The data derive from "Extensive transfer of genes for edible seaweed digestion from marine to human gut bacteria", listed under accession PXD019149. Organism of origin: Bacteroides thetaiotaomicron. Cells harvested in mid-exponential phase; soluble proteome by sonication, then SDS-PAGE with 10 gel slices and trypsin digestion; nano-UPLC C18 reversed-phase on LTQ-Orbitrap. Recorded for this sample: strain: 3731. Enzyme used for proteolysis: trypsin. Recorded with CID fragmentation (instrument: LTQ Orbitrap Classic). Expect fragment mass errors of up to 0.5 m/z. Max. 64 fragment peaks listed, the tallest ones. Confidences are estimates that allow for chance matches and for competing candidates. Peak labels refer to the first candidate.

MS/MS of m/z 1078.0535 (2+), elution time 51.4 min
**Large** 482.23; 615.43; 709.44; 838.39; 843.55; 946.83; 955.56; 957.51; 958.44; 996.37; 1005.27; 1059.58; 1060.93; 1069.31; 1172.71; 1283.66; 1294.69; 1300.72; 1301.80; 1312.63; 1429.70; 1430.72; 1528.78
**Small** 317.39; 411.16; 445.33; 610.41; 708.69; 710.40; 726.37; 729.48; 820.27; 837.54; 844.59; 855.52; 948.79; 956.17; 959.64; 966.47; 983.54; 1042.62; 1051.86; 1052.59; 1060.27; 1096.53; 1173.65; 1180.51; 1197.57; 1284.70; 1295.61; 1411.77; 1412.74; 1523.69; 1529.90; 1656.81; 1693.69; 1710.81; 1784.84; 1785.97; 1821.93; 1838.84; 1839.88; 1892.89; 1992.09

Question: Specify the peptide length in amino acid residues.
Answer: It has 20 residues.

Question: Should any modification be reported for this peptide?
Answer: No, nothing to report.

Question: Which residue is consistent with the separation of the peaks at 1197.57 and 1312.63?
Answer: The gap comes to 115.06. The residue that fits is aspartate (D), residue mass 115.03.

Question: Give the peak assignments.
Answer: 317.39: y3, 411.16: b4-NH3, 445.33: y4, 482.23: b5-NH3, 610.41: b6-NH3, 615.43: y6, 709.44: b7-NH3, 710.40: b7-NH3 iso1, 726.37: b7, 729.48: y7, 837.54: b8-H2O, 838.39: b8-NH3, 843.55: y8, 844.59: y8 iso1, 855.52: b8, 955.56: a9, 957.51: y18++, 958.44: y9, 959.64: y9 iso1, 966.47: b9-NH3, 983.54: b9, 1005.27: y19-H2O++, 1042.62: y10-NH3, 1059.58: y10, 1069.31: prec-H2O++, 1096.53: b10, 1172.71: y11, 1173.65: y11 iso1, 1180.51: b11-NH3, 1197.57: b11, 1283.66: y12-NH3, 1294.69: b12-H2O, 1300.72: y12, 1301.80: y12 iso1, 1312.63: b12, 1411.77: y13-H2O, 1412.74: y13-NH3, 1429.70: y13, 1430.72: y13 iso1, 1523.69: b14-NH3, 1528.78: y14, 1529.90: y14 iso1, 1656.81: y15, 1784.84: y17, 1785.97: y17 iso1, 1821.93: b17-NH3, 1838.84: b17, 1839.88: b17 iso1, 1892.89: b18-NH3, 1992.09: b19-NH3

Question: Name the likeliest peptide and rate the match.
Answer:
1) QIEGAQVEQITDNNGLQAVK - near certain